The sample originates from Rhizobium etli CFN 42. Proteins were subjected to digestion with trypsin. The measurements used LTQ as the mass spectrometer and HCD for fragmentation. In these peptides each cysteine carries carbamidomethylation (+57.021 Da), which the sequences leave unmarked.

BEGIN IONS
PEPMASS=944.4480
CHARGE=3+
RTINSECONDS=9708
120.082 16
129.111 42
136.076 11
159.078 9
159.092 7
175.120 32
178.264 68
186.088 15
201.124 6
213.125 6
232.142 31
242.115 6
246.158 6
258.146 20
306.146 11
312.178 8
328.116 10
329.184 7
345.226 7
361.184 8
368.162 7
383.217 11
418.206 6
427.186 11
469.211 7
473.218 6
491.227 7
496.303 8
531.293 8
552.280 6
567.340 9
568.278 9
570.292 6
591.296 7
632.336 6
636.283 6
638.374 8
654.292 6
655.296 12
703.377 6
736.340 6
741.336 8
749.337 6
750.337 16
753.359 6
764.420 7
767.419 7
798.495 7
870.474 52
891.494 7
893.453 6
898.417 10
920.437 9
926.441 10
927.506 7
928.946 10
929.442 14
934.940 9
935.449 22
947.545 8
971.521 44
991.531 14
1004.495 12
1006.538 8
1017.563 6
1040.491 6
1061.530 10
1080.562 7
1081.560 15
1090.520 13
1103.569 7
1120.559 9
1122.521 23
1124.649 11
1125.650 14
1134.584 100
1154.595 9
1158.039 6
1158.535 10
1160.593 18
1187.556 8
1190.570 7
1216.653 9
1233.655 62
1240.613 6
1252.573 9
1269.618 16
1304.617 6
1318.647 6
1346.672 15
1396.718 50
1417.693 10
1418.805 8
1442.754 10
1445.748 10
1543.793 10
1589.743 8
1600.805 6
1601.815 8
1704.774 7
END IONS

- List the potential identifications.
  TGVASTAPDDVLDGDLNEFM(+15.99)EAALAHR, probability 0.99

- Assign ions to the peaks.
  y1 = 175.12, y20(2+) = 1122.52, b3 = 258.15, F immonium = 120.08, y20-64(2+) = 1090.52, y3 = 383.22, y21(2+) iso1 = 1158.54, y12 = 1417.69, y9 = 1061.53, b2 = 159.08, y5 = 567.34, y4 = 496.30, y2 = 312.18, y6 = 638.37, y14 = 1589.74, y10 = 1190.57, y15 = 1704.77, b4 = 329.18, y7 = 767.42, y11 = 1304.62, y21(2+) = 1158.04, b7-18 = 570.29, y11-64 = 1240.61